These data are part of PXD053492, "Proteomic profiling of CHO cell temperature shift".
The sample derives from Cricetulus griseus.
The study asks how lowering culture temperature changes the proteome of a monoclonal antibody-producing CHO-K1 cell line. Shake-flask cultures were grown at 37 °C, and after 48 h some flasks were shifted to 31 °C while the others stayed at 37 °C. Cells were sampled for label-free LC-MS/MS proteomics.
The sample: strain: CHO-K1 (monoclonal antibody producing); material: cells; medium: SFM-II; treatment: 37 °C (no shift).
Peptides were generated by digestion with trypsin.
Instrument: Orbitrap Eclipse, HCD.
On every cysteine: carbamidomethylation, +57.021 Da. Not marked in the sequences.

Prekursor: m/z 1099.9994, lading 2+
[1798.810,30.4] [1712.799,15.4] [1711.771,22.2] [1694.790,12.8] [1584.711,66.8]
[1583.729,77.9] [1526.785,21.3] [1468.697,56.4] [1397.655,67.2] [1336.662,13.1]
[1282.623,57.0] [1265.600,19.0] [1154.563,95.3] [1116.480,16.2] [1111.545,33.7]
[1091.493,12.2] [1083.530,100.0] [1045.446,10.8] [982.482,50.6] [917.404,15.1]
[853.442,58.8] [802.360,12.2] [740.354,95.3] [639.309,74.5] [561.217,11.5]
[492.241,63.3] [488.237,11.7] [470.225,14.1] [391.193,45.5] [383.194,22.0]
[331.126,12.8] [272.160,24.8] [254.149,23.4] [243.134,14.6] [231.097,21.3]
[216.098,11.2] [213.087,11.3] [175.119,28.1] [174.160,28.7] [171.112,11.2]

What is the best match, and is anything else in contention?
GLTESQDADQATELTFTSER
Posterior probability: 0.99
Lower-ranked matches: none found

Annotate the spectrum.
171.112  b2
175.119  y1
213.087  internal TE-H2O
216.098  internal SQ
231.097  internal TE
243.134  internal EL
254.149  b3-H2O
272.160  b3
331.126  internal SQD
383.194  b4-H2O
391.193  y3
470.225  b5-H2O
488.237  b5
492.241  y4
639.309  y5
740.354  y6
802.360  b8
853.442  y7
982.482  y8
1045.446  b10
1083.530  y9
1091.493  parent-NH3^2+
1116.480  b11
1154.563  y10
1265.600  y11-NH3
1282.623  y11
1397.655  y12
1468.697  y13
1583.729  y14
1711.771  y15
1798.810  y16

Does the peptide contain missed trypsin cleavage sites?
No missed sites.

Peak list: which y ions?
y1, y3, y4, y5, y6, y7, y8, y9, y10, y11, y12, y13, y14, y15 and y16.